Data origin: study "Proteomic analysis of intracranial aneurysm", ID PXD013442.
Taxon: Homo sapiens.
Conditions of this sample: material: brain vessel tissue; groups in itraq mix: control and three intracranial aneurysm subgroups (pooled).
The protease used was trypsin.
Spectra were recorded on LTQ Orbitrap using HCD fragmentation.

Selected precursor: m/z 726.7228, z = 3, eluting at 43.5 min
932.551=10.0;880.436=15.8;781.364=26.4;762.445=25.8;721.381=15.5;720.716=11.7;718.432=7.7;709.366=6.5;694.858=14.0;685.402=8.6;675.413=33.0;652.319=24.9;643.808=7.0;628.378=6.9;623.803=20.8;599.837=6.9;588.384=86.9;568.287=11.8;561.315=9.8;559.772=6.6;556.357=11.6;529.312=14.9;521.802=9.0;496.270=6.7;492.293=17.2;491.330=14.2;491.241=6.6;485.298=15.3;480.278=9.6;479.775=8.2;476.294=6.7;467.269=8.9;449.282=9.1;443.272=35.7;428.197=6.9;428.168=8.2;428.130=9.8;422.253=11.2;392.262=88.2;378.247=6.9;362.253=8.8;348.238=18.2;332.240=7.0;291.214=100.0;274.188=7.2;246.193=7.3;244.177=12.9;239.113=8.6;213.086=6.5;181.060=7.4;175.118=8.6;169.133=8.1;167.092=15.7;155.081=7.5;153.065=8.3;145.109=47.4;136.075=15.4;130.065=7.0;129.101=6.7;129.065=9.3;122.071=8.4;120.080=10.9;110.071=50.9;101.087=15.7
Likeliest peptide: (+144.10)-VYAC(+71.04)EVTHQGLSSPVTK(+144.10)
Estimated probability: 70%
Runners-up: none in contention
Assigned peaks:
mz,ion
291.214,y1 +K(+144.10)
392.262,y2 +T
491.330,y3 +V
588.384,y4 +P
675.413,y5 +S
762.445,y6 +S
932.551,y8 +GL
244.177,b1 +(+144.10)-V
652.319,b4 +YAC(+71.04)
781.364,b5 +E
880.436,b6 +V
559.772,b8²⁺ +TH
623.803,b9²⁺ +Q
274.188,y1-NH3
521.802,y9-H2O²⁺
720.716,precursor-H2O³⁺
239.113,internal-TH
110.071,imm. H
136.075,imm. Y
145.109,tag ion